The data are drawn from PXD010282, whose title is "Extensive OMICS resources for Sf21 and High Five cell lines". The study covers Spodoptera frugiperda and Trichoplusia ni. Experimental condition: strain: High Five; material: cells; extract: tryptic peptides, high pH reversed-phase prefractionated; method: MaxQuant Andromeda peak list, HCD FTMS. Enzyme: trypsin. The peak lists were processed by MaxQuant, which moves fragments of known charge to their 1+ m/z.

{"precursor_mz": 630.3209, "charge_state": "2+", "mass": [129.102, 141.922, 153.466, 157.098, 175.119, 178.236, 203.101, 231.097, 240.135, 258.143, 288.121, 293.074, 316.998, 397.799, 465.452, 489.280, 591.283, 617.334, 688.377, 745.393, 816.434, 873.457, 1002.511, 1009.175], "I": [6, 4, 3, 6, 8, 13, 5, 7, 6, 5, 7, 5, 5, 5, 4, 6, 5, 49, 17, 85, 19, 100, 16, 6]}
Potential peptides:
1) GVTEGAGAGAAATAR (confidence 99%)
Calculated mass: 1258.6266 Da
Mass error: +0.5 ppm
Matched intensity: 86%
Backbone bonds with an ion: 9 of 14
Protein: Hemolin (LOC113508005, A0A7E5X0Q0)
Observed mass: 1258.627 Da
Order taken from the database: G1-V2, G9-A10, A11-A14
Marked peaks: 129.102: a2; 157.098: b2; 175.119: y1; 231.097: int TE; 240.135: b3-H2O; 258.143: b3; 288.121: int TEG; 489.280: y5; 617.334: y7; 688.377: y8; 745.393: y9; 816.434: y10; 873.457: y11; 1002.511: y12